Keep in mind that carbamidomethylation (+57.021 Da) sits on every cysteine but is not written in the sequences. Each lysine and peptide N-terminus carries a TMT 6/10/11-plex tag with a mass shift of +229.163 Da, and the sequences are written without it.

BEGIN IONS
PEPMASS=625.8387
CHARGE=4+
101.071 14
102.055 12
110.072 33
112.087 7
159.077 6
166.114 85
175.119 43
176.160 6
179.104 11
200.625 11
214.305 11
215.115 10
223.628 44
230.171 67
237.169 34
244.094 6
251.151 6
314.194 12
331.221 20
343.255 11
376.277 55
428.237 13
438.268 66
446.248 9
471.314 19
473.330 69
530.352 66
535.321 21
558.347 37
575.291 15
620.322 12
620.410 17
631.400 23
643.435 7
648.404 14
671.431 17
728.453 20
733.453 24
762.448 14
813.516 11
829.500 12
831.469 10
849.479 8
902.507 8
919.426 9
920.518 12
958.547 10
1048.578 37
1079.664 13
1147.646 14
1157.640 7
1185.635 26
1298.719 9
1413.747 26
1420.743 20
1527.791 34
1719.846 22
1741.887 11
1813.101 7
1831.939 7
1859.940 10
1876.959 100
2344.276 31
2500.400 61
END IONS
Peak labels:
m/z 376.277: y1 +K
m/z 473.330: y2 +P
m/z 237.169: y2^2+
m/z 530.352: y3 +G
m/z 631.400: y4 +T
m/z 438.268: b2 +HA
m/z 535.321: b3 +P
m/z 648.404: b4 +I
m/z 762.448: b5 +N
m/z 849.479: b6 +S
m/z 920.518: b7 +A
m/z 1048.578: b8 +Q
m/z 1185.635: b9 +H
m/z 1298.719: b10 +L
m/z 1413.747: b11 +D
m/z 1527.791: b12 +N
m/z 1741.887: b14 +VD
m/z 831.469: b6-H2O
m/z 902.507: b7-H2O
m/z 620.410: a4
m/z 1157.640: a9
m/z 101.071: immonium Q
m/z 110.072: immonium H
m/z 230.171: cleaved tag
Candidates, best first:
#1 HAPINSAQHLDNVDQTGPK | 99%
Mods: only the fixed ones
Share of listed intensity explained: 46%
Bond coverage: 16 of 18
Protein: Ribosomal RNA-processing protein 8 (RRP8, O43159)
Taxon: Homo sapiens
Stretches of unproven order: H1-A2, V13-D14

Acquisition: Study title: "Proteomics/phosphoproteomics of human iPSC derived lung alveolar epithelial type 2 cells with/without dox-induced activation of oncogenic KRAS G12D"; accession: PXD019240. This one is from Homo sapiens. Conditions of this sample: strain: iPSC line with NKX2-1 GFP and SFTPC tdTomato reporters; material: iPSC-derived alveolar epithelial type 2 cells; genotype: doxycycline-inducible KRAS G12D in AAVS1; extract: whole proteome; tmt mix: doxycycline vs vehicle. The protease here was trypsin. The instrument in this experiment was Q Exactive HF-X. Fragment m/z values are singly charged equivalents where a charge could be assigned, and as recorded otherwise.